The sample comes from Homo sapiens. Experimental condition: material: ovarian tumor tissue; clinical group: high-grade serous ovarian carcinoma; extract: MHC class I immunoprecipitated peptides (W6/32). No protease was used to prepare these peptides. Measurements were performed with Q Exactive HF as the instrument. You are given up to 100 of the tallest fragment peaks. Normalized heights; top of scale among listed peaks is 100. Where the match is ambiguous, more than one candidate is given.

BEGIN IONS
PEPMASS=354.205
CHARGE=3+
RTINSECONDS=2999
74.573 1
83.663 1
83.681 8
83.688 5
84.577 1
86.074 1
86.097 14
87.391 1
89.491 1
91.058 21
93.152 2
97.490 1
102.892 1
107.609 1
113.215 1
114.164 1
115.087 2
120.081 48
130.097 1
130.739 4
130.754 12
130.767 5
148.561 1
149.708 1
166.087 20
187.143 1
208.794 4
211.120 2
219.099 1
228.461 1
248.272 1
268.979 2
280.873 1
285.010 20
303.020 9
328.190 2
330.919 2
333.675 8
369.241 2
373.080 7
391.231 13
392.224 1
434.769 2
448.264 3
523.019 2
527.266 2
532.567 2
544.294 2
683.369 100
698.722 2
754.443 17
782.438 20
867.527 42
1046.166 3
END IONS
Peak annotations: y1 = 166.087, b5 = 527.266, b6 = 683.369, b7 = 782.438, b8^2 = 448.264, b2-NH3 = 211.120, b6-NH3^2 = 333.675, a7 = 754.443, immonium L/I = 86.097, immonium F = 120.081
Interpretation: ARNNARVIF
Confidence in the match: 98%
Next best: none in contention
Theoretical neutral mass: 1059.5938 Da
Explained intensity: 54%
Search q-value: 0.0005
Species: Homo sapiens
Observed mass: 1059.593 Da